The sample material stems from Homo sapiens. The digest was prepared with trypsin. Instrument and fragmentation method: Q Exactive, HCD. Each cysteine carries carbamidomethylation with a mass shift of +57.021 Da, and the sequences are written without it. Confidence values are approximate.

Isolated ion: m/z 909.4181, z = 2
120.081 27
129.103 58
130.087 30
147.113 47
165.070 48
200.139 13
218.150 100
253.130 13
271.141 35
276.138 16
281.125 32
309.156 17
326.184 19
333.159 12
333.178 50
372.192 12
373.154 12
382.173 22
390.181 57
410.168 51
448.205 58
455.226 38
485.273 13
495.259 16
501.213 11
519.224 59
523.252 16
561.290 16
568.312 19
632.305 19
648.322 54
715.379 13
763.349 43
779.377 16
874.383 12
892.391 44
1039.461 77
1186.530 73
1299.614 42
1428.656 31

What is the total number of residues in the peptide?
14 residues in total.

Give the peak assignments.
m/z 147.113: y1 +K
m/z 218.150: y2 +A
m/z 333.178: y3 +D
m/z 448.205: y4 +D
m/z 561.290: y5 +I
m/z 648.322: y6 +S
m/z 763.349: y7 +D
m/z 892.391: y8 +E
m/z 1039.461: y9 +F
m/z 1186.530: y10 +F
m/z 1299.614: y11 +L
m/z 1428.656: y12 +E
m/z 390.181: b2 +M(ox)K(gg)
m/z 519.224: b3 +E
m/z 632.305: b4 +L
m/z 779.377: b5 +F
m/z 129.103: y1-H2O
m/z 130.087: y1-NH3
m/z 200.139: y2-H2O
m/z 874.383: y8-H2O
m/z 326.184: b2-CH4SO
m/z 373.154: b2-NH3
m/z 455.226: b3-CH4SO
m/z 501.213: b3-H2O
m/z 568.312: b4-CH4SO
m/z 715.379: b5-CH4SO
m/z 485.273: int. K(gg)EL
m/z 120.081: imm(F)

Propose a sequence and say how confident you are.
{"M(ox)K(gg)ELFFEDSIDDAK": 0.99}